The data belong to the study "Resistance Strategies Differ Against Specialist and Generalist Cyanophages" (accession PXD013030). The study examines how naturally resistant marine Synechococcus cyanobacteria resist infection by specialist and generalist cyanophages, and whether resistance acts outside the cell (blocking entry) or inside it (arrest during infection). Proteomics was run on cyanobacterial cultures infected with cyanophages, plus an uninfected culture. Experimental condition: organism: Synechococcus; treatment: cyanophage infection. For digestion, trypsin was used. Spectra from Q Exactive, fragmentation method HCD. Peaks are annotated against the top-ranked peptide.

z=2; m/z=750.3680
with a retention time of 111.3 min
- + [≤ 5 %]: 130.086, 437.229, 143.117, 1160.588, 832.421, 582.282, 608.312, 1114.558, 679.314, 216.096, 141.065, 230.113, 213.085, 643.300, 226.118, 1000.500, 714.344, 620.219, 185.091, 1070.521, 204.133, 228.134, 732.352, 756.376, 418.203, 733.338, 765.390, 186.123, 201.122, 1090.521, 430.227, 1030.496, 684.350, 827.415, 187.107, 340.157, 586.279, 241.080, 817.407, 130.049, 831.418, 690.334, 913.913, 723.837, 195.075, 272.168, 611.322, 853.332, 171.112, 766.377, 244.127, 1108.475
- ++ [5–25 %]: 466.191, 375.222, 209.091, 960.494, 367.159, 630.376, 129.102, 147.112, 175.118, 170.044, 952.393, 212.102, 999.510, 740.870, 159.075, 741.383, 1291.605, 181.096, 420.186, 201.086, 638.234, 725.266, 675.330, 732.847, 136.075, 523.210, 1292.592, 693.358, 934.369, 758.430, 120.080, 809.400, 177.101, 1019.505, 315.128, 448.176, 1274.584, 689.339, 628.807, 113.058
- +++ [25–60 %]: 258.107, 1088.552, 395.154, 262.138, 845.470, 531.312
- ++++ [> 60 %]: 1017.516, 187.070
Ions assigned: 147.112 is y1 +K | 262.138 is y2 +D | 375.222 is y3 +I | 531.312 is y4 +K[+27.9949] | 630.376 is y5 +V | 758.430 is y6 +Q | 845.470 is y7 +S | 960.494 is y8 +D | 1017.516 is y9 +G | 1088.552 is y10 +A | 226.118 is b2 +QP | 129.102 is y1-H2O | 130.086 is y1-NH3 | 244.127 is y2-H2O | 999.510 is y9-H2O | 628.807 is y12-H2O²⁺ | 209.091 is b2-NH3 | 395.154 is b4-NH3 | 466.191 is b5-NH3 | 523.210 is b6-NH3 | 638.234 is b7-NH3 | 725.266 is b8-NH3 | 853.332 is b9-NH3 | 952.393 is b10-NH3 | 1108.475 is b11-NH3 | 159.075 is int GE-CO | 187.070 is int GE | 201.086 is int EA | 216.096 is int SQ | 228.134 is int QV | 258.107 is int GEA | 315.128 is int GEAG
Best match: QPGEAGDSQVK[+27.9949]IDK, high
Theoretical neutral mass: 1498.7264 Da | Precursor error: -3.3 ppm | Share of listed intensity explained: 69% | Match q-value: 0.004